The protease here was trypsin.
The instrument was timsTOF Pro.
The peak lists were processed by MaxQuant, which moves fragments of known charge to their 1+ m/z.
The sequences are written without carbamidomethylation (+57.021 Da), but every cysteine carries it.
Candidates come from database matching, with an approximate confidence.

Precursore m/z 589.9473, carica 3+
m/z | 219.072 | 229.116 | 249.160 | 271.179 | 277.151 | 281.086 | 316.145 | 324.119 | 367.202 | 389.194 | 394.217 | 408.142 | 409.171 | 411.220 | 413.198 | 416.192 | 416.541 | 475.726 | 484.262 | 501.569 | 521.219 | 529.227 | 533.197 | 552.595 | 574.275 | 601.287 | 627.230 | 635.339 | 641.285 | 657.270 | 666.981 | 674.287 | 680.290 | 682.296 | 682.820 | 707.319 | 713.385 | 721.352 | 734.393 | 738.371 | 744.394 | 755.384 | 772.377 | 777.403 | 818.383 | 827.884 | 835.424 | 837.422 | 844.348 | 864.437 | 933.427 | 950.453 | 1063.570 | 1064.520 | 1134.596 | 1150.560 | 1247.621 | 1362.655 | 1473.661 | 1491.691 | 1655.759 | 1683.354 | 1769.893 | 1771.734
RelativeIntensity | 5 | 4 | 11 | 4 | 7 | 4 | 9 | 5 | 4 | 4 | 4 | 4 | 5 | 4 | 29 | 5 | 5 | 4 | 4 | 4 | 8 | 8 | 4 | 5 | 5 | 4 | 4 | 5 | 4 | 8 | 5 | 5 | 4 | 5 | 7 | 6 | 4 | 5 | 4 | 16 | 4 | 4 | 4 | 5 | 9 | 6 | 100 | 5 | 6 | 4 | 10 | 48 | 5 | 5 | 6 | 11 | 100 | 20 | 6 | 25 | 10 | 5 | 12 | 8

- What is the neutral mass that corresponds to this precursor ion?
  1766.820 Da; that is (m/z − 1.00728) times 3.

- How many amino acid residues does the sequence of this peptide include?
  Length: 14 residues.

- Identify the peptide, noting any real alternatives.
  LYEDPSIDPFQCRK
Reliability: secure
Other candidates: none found

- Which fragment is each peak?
  738.371 [y5], 835.424 [y6], 950.453 [y7], 475.726 [y7^2+], 1150.560 [y9], 1247.621 [y10], 1362.655 [y11], 1491.691 [y12], 827.884 [y13^2+], 277.151 [b2], 521.219 [b4], 818.383 [b7], 933.427 [b8], 574.275 [y4-NH3], 721.352 [y5-NH3], 1473.661 [y12-H2O], 249.160 [a2], 408.142 [internal YED]

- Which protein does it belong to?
  Alpha-1-antitrypsin 1-6 (Serpina1f, Q9DCQ7), residues 30 to 43.

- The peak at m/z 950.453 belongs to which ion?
  m/z 950.453 = y7; the last 7 residues (DPFQCRK), charge 1+.

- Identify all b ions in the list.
  b2, b4, b7 and b8.